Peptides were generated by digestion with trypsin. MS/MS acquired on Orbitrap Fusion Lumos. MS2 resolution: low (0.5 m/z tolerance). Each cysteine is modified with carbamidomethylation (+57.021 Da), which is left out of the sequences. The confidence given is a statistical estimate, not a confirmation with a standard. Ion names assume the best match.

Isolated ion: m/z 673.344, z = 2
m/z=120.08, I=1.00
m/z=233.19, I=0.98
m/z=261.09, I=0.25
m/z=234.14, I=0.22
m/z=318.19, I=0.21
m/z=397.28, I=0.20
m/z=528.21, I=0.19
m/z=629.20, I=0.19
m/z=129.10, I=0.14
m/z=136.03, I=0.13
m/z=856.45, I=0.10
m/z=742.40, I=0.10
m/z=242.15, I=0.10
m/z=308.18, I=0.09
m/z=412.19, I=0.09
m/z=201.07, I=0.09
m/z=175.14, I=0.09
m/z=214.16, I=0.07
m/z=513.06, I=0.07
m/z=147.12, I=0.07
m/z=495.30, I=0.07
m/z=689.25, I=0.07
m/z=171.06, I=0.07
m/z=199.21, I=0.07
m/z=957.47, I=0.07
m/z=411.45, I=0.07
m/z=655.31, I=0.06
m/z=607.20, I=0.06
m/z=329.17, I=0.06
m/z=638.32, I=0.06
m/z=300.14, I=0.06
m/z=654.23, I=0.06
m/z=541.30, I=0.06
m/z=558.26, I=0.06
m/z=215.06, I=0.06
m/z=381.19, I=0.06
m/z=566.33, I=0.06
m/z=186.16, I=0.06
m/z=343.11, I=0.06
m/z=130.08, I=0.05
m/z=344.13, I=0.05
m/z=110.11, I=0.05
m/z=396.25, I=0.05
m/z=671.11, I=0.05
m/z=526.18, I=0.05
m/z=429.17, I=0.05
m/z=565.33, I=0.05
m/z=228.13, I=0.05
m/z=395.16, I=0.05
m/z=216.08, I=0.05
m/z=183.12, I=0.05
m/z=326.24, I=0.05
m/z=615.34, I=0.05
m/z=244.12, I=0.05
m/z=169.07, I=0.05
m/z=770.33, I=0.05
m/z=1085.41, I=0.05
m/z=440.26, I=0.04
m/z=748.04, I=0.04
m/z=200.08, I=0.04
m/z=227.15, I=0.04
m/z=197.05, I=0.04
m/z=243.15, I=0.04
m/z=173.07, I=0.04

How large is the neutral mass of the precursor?
That works out to 1344.673 Da: (m/z − 1.00728) × 2.

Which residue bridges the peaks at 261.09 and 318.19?
The gap is 57.10, which matches glycine (G), residue mass 57.02.

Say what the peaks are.
y(1)	147.12
y(2)	234.14
y(3)	397.28
y(4)	528.21
y(5)	629.20
y(6)	742.40
y(7)	856.45
y(8)	957.47
b(2)	261.09
b(3)	318.19
y(1)-H2O	129.10
b(3)-H2O	300.14
a(2)	233.19
immonium Y	136.03

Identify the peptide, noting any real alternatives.
FLGATNLTMYSK
Estimated confidence: firm, 99%

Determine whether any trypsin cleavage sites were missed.
None.

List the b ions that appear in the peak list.
b2 and b3.

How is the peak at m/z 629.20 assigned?
The peak at m/z 629.20 comes from y(5), that is, the last 5 residues (TMYSK), charge 1+.

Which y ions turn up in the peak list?
y1, y2, y3, y4, y5, y6, y7 and y8.